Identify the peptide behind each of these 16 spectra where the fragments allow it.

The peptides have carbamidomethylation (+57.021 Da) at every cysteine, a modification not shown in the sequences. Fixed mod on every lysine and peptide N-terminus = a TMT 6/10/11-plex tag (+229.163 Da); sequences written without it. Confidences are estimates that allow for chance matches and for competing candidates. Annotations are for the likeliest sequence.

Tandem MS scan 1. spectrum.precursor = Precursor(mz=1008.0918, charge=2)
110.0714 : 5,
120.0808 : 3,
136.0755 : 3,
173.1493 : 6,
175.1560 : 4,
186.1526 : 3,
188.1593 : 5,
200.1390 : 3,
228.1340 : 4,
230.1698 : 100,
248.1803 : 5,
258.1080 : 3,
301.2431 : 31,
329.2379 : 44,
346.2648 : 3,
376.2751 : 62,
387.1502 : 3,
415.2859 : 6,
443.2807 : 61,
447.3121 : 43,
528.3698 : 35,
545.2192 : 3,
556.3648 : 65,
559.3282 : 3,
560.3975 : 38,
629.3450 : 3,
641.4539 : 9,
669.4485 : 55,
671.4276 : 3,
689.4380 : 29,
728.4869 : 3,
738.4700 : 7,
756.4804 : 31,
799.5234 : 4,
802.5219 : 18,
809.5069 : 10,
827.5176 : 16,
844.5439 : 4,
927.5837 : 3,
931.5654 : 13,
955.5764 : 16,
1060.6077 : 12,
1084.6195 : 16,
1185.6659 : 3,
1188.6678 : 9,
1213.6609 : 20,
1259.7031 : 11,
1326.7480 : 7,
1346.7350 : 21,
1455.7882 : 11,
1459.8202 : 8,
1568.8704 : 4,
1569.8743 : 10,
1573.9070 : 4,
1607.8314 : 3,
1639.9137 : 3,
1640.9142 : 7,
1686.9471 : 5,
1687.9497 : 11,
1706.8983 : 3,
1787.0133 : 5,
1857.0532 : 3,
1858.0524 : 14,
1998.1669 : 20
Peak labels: int. NL-CO 200.1390, int. NL 228.1340, whole tag 230.1698, int. QE 258.1080, a1 301.2431, b1 329.2379, y1 376.2751, int. QEE 387.1502, a2 415.2859, b2 443.2807, y2 447.3121, a3 528.3698, b3 556.3648, y3 560.3975, a4 641.4539, b4 669.4485, y4-H2O 671.4276, y4 689.4380, a5 728.4869, b5-H2O 738.4700, b5 756.4804, a6 799.5234, y5 802.5219, b6-H2O 809.5069, b6 827.5176, a7 927.5837, y6 931.5654, b7 955.5764, y7 1060.6077, b8 1084.6195, a9 1185.6659, y8 1188.6678, b9 1213.6609, y9 1259.7031, b10 1326.7480, y10 1346.7350, b11 1455.7882, y11 1459.8202, b12 1568.8704, b13 1639.9137, y13 1686.9471
Top candidate: VNLLSAQEEIELAK 99%

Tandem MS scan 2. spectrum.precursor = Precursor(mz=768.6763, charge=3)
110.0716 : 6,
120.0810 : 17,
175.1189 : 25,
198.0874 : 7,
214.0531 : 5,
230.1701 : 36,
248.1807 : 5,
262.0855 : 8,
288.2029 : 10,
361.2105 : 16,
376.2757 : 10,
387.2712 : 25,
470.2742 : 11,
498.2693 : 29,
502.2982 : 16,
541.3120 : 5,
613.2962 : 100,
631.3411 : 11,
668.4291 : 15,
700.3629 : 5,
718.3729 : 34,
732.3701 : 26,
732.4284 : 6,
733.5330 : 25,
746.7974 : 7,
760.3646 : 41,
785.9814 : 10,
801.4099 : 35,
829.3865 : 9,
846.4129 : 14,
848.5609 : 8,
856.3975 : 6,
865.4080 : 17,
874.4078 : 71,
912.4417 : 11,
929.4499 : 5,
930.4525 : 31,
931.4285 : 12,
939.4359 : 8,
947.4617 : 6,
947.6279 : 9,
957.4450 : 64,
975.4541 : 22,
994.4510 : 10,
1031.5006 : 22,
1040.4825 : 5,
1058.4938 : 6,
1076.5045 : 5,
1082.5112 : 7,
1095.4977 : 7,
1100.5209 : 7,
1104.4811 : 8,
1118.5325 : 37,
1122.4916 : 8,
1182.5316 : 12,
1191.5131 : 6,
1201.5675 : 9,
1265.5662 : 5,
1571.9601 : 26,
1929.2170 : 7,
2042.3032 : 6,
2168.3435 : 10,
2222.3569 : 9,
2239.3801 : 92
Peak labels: imm. H 110.0716, imm. F 120.0810, y1 175.1189, whole tag 230.1701, y2 288.2029, b1 361.2105, y3 387.2712, a2 470.2742, b2 498.2693, y4 502.2982, b3 613.2962, y5 631.3411, y6-H2O 700.3629, y6 718.3729, a4 732.3701, b4 760.3646, y7-CH4SO 801.4099, a5 846.4129, b5-H2O 856.3975, y7 865.4080, b5 874.4078, y8-CH4SO 930.4525, a6 947.4617, b6-H2O 957.4450, b6 975.4541, y8 994.4510, y9-CH4SO 1031.5006, b7-CH4SO 1058.4938, y9 1095.4977, b7-H2O 1104.4811, y10-CH4SO 1118.5325, b7 1122.4916, y10 1182.5316, b8-H2O 1191.5131, y11-CH4SO 1265.5662
Top candidate: MHDFNTM[+15.9949]STEM[+15.9949]SEDVIR 99%

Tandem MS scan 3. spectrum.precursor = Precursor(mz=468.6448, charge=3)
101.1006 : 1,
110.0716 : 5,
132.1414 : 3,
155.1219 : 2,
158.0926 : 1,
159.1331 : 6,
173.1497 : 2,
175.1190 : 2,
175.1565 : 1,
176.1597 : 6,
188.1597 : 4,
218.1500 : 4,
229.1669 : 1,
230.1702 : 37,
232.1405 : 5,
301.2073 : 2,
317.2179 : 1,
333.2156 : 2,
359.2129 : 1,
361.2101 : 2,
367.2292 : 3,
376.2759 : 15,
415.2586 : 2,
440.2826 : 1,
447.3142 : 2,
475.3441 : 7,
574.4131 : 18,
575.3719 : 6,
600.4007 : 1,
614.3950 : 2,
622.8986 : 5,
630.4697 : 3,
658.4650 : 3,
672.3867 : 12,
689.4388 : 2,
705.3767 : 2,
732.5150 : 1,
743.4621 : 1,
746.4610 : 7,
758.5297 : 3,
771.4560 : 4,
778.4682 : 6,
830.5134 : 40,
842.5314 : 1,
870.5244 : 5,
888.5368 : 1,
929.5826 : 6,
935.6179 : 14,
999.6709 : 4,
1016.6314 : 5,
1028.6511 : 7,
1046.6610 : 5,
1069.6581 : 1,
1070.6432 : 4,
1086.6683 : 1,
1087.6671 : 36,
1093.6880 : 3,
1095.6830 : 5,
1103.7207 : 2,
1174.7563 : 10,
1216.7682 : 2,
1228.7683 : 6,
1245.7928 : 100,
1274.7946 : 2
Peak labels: whole tag 230.1702, y1 376.2759, y2 447.3142, a2 630.4697, b2 658.4650, y5 746.4610, b6 1028.6511
Top candidate: KAVEAAK 55%

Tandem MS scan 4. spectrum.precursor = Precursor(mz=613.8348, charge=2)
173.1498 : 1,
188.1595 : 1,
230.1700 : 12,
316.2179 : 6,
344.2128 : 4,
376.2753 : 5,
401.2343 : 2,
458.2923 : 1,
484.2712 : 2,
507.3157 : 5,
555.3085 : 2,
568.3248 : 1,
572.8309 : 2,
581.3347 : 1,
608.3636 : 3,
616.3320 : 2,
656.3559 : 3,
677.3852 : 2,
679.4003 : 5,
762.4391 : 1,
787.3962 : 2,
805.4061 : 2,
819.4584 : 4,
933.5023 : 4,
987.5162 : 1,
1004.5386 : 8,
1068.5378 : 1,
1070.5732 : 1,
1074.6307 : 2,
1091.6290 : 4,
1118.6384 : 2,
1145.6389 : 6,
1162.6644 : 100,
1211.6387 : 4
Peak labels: whole tag 230.1700, a1 316.2179, b1 344.2128, y1 376.2753, b2 401.2343, b3-CH4SO 484.2712, y2 507.3157, b4-CH4SO 555.3085, y3 608.3636, b5-CH4SO 656.3559, y4 679.4003, y5-CH4SO 762.4391, b6-CH4SO 787.3962, y6-CH4SO 819.4584
Top candidate: NGM[+15.9949]ATMK 90%

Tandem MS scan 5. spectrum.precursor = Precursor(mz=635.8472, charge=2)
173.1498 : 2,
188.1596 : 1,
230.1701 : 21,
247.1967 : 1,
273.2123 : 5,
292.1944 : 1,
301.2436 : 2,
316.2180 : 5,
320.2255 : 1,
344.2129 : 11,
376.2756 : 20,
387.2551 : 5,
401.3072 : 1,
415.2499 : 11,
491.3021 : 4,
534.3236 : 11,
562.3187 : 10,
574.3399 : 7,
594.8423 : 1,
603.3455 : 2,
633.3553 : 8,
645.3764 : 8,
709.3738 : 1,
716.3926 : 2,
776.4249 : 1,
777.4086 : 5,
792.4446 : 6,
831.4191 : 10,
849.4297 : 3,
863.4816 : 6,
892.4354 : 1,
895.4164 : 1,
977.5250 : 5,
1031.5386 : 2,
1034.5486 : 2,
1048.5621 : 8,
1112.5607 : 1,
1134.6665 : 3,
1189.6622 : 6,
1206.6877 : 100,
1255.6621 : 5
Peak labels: whole tag 230.1701, a1 316.2180, b1 344.2129, y1 376.2756, a2 387.2551, b2 415.2499, y2 491.3021, a3 534.3236, b3 562.3187, y3-CH4SO 574.3399, b4 633.3553, y4-CH4SO 645.3764, y4 709.3738, b5-CH4SO 716.3926, y5-CH4SO 792.4446, b6-CH4SO 831.4191, y6-CH4SO 863.4816, b6 895.4164
Top candidate: NAFAM[+15.9949]DK 99%

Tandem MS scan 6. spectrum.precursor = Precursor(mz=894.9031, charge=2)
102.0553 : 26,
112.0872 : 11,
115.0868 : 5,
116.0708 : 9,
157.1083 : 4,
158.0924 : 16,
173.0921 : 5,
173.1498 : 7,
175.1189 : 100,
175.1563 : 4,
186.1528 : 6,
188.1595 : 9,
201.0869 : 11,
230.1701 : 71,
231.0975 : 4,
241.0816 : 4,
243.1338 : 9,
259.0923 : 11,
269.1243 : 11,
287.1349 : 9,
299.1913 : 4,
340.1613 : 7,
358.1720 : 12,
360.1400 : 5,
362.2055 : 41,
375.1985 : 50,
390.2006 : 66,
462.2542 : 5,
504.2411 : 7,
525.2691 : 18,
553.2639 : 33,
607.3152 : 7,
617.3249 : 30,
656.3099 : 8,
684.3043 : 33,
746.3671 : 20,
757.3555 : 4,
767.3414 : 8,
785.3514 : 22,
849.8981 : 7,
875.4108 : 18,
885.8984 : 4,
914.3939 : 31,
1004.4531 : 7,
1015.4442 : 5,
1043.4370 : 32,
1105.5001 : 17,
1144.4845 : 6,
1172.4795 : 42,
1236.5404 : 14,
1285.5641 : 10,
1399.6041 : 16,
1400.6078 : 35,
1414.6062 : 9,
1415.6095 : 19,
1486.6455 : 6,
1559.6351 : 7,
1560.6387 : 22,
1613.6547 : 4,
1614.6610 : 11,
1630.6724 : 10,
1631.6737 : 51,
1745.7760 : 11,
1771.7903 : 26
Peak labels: imm. E 102.0553, imm. R-NH3 112.0872, y1-H2O 157.1083, y1-NH3 158.0924, int. EA-CO 173.0921, y1 175.1189, int. EA 201.0869, whole tag 230.1701, int. TE 231.0975, int. EE-H2O 241.0816, int. EL 243.1338, int. EE 259.0923, y2-NH3 287.1349, y3-NH3 358.1720, int. TEE 360.1400, a1 362.2055, y3 375.1985, b1 390.2006, y4 504.2411, a2 525.2691, b2 553.2639, y5 617.3249, a3 656.3099, b3 684.3043, y6 746.3671, a4 757.3555, b4-H2O 767.3414, b4 785.3514, y7 875.4108, parent-H2O++ 885.8984, b5 914.3939, y8 1004.4531, a6 1015.4442, b6 1043.4370, y9 1105.5001, a7 1144.4845, b7 1172.4795, y10 1236.5404, b8 1285.5641, y11 1399.6041, b9 1414.6062
Top candidate: CYMTEEELEAER 99%

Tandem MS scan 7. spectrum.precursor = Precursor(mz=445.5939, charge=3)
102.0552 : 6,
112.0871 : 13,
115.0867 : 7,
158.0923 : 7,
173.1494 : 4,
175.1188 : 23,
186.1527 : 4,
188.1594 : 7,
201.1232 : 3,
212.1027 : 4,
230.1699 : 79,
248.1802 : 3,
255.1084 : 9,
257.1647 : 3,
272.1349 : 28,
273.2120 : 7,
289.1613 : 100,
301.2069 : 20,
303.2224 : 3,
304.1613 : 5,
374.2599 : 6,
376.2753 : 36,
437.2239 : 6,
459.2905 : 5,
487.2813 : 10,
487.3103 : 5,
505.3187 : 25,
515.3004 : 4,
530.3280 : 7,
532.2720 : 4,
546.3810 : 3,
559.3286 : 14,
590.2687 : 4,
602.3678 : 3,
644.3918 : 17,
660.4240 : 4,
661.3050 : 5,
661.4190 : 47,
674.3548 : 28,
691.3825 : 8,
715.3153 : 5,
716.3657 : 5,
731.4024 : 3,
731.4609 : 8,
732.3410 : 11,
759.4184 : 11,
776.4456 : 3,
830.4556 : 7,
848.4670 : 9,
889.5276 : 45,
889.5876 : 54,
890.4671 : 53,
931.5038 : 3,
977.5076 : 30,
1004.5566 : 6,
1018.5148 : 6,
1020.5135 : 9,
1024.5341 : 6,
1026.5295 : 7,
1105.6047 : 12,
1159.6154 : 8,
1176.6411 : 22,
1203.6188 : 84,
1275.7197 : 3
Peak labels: imm. E 102.0552, imm. R-NH3 112.0871, whole tag 230.1699, a1 303.2224, y1 376.2753, y2-H2O 487.3103, y2 505.3187, b3 559.3286, y3-NH3 644.3918, y3 661.4190, b4 674.3548, y4-NH3 759.4184, y4 776.4456, b5 830.4556, y5 889.5276, y6 1004.5566
Top candidate: TDIDREK 99%

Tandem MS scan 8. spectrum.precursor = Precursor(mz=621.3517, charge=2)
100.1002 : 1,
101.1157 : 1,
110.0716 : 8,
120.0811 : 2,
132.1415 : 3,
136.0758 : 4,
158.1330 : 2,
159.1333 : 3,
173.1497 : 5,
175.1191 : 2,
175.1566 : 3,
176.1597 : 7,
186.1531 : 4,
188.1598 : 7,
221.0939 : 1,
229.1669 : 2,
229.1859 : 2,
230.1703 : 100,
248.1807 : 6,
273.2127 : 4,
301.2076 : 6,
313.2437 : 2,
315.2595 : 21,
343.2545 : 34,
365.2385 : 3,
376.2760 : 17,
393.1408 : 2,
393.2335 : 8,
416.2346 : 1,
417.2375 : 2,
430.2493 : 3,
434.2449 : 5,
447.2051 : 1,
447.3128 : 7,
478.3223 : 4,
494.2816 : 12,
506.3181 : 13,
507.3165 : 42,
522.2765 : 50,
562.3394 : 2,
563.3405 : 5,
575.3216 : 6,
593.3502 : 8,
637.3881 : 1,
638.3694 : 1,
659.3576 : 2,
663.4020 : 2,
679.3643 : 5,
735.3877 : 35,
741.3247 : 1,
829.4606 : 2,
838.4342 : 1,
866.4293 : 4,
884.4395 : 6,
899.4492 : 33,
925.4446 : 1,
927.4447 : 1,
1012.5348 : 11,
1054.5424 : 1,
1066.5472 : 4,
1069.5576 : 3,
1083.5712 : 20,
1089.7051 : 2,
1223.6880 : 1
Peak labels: imm. Y 136.0758, whole tag 230.1703, a1 315.2595, b1 343.2545, y1 376.2760, int. YGGD 393.1408, a2 478.3223, b2 506.3181, y2 507.3165, b3 563.3405, y4 679.3643, b5 735.3877, a6 838.4342, b6 866.4293, y6 899.4492
Top candidate: LYGGDMK 95%

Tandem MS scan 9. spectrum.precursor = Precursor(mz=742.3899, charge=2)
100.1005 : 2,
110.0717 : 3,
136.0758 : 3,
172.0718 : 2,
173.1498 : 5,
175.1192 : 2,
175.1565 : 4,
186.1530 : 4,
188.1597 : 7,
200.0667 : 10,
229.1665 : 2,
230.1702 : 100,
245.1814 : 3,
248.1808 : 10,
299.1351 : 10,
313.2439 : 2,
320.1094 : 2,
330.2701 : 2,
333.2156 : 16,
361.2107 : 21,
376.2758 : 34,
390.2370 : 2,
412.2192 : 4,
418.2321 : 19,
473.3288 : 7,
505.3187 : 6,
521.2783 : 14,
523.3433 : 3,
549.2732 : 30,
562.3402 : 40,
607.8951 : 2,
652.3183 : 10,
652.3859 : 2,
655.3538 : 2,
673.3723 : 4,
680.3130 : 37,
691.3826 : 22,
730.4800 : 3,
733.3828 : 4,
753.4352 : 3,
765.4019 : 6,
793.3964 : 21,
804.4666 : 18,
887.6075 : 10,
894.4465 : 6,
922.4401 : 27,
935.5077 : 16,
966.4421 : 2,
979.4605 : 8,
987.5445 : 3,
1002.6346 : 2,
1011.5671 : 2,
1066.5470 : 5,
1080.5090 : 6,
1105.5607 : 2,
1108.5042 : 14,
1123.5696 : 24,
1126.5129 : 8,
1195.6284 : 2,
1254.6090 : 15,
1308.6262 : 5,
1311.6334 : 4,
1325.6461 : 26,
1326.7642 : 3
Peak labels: whole tag 230.1702, int. GMM 320.1094, a1 333.2156, b1 361.2107, y1 376.2758, a2 390.2370, b2 418.2321, y2 505.3187, a3 521.2783, b3 549.2732, y3 562.3402, a4 652.3183, y4-H2O 673.3723, b4 680.3130, y4 691.3826, parent-H2O++ 733.3828, a5 765.4019, b5 793.3964, y5 804.4666, a6 894.4465, b6 922.4401, y6 935.5077, b7 979.4605, y7 1066.5470, a8 1080.5090, y8-H2O 1105.5607, b8 1108.5042, y8 1123.5696
Top candidate: MGMMLEGEK 99%

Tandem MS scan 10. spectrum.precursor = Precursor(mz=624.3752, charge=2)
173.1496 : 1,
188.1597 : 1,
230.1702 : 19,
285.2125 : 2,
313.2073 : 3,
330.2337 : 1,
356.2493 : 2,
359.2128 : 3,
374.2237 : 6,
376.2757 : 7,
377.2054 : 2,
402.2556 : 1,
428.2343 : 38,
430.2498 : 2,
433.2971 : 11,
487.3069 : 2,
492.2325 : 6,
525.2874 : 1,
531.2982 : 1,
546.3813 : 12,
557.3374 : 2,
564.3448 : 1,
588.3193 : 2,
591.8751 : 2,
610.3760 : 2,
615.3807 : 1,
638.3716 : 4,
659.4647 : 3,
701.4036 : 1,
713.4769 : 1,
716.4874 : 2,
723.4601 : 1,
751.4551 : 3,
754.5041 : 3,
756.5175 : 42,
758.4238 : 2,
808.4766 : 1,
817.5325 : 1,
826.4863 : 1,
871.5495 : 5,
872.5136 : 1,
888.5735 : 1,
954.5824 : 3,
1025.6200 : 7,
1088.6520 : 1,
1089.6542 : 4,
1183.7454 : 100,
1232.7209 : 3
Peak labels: whole tag 230.1702, y4++ 330.2337, y1 376.2757, b1 377.2054, b2-CH4SO 428.2343, y2 433.2971, b2 492.2325, b3-CH4SO 525.2874, y3 546.3813, b4-CH4SO 638.3716, y4 659.4647, b5-CH4SO 751.4551, y5 756.5175, b6-CH4SO 808.4766, y6 871.5495
Top candidate: M[+15.9949]DPILGK 99%

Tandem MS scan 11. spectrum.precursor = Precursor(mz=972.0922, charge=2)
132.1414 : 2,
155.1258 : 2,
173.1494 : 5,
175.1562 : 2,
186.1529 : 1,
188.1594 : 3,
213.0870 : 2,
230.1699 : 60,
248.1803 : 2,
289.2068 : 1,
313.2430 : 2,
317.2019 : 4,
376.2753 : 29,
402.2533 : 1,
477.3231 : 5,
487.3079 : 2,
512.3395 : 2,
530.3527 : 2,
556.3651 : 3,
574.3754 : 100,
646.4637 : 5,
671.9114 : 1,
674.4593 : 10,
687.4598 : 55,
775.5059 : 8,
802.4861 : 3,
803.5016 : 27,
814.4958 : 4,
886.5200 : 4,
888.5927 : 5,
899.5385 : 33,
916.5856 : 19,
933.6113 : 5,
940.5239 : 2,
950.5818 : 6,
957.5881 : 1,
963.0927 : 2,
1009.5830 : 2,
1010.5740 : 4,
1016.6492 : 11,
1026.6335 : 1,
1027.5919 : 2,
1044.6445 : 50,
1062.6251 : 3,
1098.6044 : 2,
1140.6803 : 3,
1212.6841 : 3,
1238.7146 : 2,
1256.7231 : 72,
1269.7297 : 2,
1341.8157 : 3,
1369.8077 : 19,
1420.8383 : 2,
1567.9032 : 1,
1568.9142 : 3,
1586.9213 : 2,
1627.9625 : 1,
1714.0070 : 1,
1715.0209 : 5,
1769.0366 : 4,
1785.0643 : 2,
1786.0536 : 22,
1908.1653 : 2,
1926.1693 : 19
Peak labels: int. PD 213.0870, whole tag 230.1699, a1 289.2068, b1 317.2019, y1 376.2753, y2 477.3231, int. KE 487.3079, y3-H2O 556.3651, y3 574.3754, a2 646.4637, b2 674.4593, y4 687.4598, a3 775.5059, y5 802.4861, b3 803.5016, a4 888.5927, y6 899.5385, b4 916.5856, parent-H2O++ 963.0927, y7-H2O 1009.5830, y7-NH3 1010.5740, a5 1016.6492, b5-H2O 1026.6335, y7 1027.5919, b5 1044.6445, y8 1140.6803, b7-H2O 1238.7146, b7 1256.7231, y9 1269.7297, a8 1341.8157, b8 1369.8077, b10 1567.9032
Top candidate: SKELQPDIPTK 99%

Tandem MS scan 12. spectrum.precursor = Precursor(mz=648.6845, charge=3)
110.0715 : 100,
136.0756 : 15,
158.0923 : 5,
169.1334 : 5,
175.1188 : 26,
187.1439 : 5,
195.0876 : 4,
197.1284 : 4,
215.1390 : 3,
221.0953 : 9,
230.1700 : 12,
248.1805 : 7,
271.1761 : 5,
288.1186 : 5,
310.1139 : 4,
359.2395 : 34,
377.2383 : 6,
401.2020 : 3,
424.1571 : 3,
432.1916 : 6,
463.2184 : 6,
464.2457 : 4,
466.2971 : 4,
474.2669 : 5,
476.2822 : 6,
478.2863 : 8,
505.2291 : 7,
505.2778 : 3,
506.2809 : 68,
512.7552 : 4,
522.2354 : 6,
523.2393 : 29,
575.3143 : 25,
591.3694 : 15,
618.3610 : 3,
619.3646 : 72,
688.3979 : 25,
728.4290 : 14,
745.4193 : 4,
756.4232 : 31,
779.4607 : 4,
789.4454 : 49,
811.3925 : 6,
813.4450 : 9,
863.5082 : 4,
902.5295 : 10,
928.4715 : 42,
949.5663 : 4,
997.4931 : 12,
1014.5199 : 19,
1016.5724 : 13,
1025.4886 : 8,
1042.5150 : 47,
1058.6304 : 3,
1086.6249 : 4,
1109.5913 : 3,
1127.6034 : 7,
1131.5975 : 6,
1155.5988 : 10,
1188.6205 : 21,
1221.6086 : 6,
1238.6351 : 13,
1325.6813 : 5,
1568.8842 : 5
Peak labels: imm. H 110.0715, y1-NH3 158.0923, y1 175.1188, int. LT-CO 187.1439, int. HG 195.0876, int. LT-H2O 197.1284, int. LT 215.1390, whole tag 230.1700, y2-NH3 271.1761, int. TDA 288.1186, int. HGD 310.1139, y3 359.2395, b1 377.2383, int. ITDA 401.2020, int. HGDN 424.1571, y4 474.2669, a2 478.2863, b2 506.2809, b7-H2O++ 512.7552, y5 575.3143, a3 591.3694, b3 619.3646, y6 688.3979, a4 728.4290, b4 756.4232, y7 789.4454, b5 813.4450, y8 902.5295, b6 928.4715, a7 1014.5199, y9 1016.5724, b7-NH3 1025.4886, b7 1042.5150, a8 1127.6034, y10 1131.5975, b8 1155.5988, y11 1188.6205, b9-H2O 1238.6351, y12 1325.6813
Top candidate: FEIHGDNLTITDAIR 99%

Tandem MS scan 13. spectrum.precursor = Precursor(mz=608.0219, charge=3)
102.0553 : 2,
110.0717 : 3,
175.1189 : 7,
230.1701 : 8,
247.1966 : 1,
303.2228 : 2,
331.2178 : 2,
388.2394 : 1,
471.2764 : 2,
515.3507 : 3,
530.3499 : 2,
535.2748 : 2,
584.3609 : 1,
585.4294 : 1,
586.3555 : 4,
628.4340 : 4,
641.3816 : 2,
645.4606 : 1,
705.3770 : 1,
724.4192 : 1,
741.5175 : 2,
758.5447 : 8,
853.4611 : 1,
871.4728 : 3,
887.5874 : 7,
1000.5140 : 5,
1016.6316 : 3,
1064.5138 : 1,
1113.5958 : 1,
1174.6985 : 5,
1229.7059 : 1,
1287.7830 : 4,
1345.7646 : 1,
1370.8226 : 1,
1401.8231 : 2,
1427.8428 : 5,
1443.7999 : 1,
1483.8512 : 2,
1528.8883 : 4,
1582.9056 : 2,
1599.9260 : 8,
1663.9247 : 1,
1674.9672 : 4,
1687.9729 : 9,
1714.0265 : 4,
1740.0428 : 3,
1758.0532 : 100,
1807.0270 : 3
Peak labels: imm. E 102.0553, y1 175.1189, whole tag 230.1701, a1 303.2228, b1 331.2178, b2 388.2394, b3-CH4SO 471.2764, y2-NH3 515.3507, b3 535.2748, b4-CH4SO 584.3609, y3-NH3 628.4340, b5-CH4SO 641.3816, y3 645.4606, b5 705.3770, y4-NH3 741.5175, y4 758.5447, b7-CH4SO 871.4728, y5 887.5874, b8-CH4SO 1000.5140, y6 1016.6316, b8 1064.5138, b9-CH4SO 1113.5958, y8 1174.6985, y9 1287.7830, y10-CH4SO 1370.8226, y11-CH4SO 1427.8428
Top candidate: TGM[+15.9949]LGTEEIIKR 99%

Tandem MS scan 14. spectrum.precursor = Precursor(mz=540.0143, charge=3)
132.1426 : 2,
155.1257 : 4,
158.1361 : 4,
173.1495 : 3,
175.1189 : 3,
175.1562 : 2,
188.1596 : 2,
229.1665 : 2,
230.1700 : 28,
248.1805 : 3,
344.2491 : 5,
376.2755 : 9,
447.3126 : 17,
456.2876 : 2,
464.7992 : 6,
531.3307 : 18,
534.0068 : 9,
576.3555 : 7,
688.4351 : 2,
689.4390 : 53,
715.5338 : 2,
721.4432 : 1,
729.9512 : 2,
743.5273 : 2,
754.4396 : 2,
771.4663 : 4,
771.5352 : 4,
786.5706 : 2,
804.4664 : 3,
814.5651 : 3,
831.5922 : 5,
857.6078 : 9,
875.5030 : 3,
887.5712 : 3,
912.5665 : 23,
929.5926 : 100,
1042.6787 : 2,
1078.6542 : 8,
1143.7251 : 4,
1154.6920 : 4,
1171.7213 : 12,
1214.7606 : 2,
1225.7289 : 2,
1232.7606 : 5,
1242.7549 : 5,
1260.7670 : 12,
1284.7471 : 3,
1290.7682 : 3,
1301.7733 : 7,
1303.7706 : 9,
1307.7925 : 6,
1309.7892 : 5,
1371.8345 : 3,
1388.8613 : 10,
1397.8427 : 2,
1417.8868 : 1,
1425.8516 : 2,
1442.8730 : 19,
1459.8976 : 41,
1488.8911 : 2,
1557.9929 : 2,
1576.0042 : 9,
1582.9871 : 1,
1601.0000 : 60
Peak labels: whole tag 230.1700, y1 376.2755, y2 447.3126, parent-H2O+++ 534.0068, y3 576.3555, y4 689.4390, a2 715.5338, b2 743.5273, a3 786.5706, y5 804.4664, b3 814.5651, y6 875.5030, b4-NH3 912.5665, b4 929.5926, b5 1042.6787, a6 1143.7251, b6-NH3 1154.6920, b6 1171.7213, y7-H2O 1214.7606, b7-NH3 1225.7289, y7 1232.7606, b7 1242.7549
Top candidate: RKADIEAK 99%

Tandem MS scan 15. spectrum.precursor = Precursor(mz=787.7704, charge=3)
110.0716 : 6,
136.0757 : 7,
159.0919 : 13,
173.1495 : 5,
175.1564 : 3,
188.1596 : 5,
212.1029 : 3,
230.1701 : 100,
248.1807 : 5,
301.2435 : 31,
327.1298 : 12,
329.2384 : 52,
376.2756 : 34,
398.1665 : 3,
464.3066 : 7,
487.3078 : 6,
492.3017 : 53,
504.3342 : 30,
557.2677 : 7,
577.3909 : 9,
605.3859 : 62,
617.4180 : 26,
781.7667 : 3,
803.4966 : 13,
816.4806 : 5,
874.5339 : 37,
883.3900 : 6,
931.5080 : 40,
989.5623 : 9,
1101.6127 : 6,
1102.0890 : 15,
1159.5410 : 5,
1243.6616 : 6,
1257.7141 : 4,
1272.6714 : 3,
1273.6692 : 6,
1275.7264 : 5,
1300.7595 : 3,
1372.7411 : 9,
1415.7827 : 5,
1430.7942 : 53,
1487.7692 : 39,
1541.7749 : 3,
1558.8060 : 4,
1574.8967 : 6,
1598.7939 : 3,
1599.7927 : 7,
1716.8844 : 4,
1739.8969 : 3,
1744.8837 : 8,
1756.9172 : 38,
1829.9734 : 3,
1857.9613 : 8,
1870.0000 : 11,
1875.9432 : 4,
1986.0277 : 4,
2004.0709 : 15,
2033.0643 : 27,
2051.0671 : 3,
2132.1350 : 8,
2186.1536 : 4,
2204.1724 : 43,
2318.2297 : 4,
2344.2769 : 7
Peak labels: imm. Y 136.0757, imm. W 159.0919, int. PN 212.1029, whole tag 230.1701, a1 301.2435, int. PND 327.1298, b1 329.2384, y1 376.2756, int. PNDA 398.1665, a2 464.3066, y2-NH3 487.3078, b2 492.3017, y2 504.3342, a3 577.3909, b3 605.3859, y3 617.4180, parent-H2O+++ 781.7667, y4 803.4966, b5 816.4806, y5 874.5339, b6 931.5080, y6 989.5623, b8 1101.6127, y8-NH3 1243.6616, b9 1257.7141, b10 1372.7411, y10 1430.7942, b11 1487.7692, b12-NH3 1541.7749, b12 1558.8060, a13 1716.8844, y13-NH3 1739.8969, b13 1744.8837, y13 1756.9172, a14 1829.9734, b14 1857.9613, y14 1870.0000, b15 1986.0277, y15 2033.0643
Top candidate: VYLPNDAVRDDAWLQK 99%

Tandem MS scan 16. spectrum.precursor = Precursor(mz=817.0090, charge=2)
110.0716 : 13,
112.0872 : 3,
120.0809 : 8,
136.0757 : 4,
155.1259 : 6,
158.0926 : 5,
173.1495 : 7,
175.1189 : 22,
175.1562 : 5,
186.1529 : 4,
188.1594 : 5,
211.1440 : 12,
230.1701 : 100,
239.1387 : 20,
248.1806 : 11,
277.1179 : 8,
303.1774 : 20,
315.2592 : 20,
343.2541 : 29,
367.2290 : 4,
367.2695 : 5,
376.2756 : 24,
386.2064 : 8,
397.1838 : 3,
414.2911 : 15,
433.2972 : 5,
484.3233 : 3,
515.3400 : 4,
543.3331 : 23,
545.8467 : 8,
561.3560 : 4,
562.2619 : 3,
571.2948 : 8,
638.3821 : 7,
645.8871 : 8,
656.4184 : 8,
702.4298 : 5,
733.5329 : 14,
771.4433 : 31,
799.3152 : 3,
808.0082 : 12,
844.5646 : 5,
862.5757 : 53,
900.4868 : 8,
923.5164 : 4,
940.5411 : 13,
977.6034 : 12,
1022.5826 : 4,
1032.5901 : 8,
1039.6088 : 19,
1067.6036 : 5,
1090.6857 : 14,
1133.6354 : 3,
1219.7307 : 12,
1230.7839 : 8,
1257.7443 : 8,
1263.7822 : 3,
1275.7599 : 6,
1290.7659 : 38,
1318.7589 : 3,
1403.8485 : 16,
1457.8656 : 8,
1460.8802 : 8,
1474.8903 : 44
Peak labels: whole tag 230.1701, a1 315.2592, b1 343.2541, y1 376.2756, b2 414.2911, a3 515.3400, b3 543.3331, y5++ 545.8467, y7++ 645.8871, b4 656.4184, y2 733.5329, b5 771.4433, parent-H2O++ 808.0082, y3-H2O 844.5646, y3 862.5757, b6 900.4868, y4 977.6034, y5 1090.6857, y6 1219.7307, b7 1257.7443, y7 1290.7659
Top candidate: IAELDEKK 99%

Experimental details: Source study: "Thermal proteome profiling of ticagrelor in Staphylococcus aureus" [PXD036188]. Source species: Staphylococcus aureus. Digested with trypsin. The spectra were recorded on Q Exactive.